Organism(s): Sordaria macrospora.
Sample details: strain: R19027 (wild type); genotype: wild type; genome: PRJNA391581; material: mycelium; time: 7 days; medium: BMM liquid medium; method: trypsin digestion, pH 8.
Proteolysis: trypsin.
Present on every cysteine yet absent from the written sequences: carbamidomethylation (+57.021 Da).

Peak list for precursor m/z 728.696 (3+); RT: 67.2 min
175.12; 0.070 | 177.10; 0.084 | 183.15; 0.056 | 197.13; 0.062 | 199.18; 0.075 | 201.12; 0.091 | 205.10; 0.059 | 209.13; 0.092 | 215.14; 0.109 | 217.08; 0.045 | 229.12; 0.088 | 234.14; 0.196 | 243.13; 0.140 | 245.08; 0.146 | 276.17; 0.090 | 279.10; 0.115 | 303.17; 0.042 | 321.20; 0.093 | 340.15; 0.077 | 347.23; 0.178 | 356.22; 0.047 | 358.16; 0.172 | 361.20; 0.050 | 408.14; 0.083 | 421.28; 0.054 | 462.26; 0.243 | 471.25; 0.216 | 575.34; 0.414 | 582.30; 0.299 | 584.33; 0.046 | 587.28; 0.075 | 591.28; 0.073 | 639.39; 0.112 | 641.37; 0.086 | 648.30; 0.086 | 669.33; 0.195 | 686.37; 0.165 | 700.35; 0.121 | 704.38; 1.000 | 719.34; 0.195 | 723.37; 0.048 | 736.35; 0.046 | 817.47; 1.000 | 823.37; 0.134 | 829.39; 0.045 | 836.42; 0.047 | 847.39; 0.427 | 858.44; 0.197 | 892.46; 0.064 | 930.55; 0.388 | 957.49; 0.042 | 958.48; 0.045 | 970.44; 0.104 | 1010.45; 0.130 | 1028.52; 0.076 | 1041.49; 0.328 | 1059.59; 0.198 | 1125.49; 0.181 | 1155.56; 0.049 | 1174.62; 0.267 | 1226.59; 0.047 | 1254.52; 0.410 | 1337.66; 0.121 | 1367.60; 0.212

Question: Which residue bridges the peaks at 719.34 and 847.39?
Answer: That is a gap of 128.05, so it matches glutamine (Q) (residue mass 128.06).

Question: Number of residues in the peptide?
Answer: Number of residues: 19.

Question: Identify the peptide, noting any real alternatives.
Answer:
- FKADEGAQYDELIEIDLSK 0.99

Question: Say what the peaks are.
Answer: 234.14 y2; 347.23 y3; 462.26 y4; 575.34 y5; 704.38 y6; 817.47 y7; 930.55 y8; 1059.59 y9; 1174.62 y10; 1337.66 y11; 276.17 b2; 591.28 b5; 648.30 b6; 719.34 b7; 847.39 b8; 1010.45 b9; 1125.49 b10; 1254.52 b11; 1367.60 b12; 686.37 y6-H2O; 829.39 b8-H2O; 201.12 LS internal; 215.14 EL-CO internal; 217.08 DE-CO internal; 229.12 ID internal; 243.13 EL internal; 245.08 DE internal; 279.10 YD internal; 340.15 DEL-H2O internal; 356.22 ELI internal; 358.16 DEL internal; 408.14 YDE internal; 471.25 DELI internal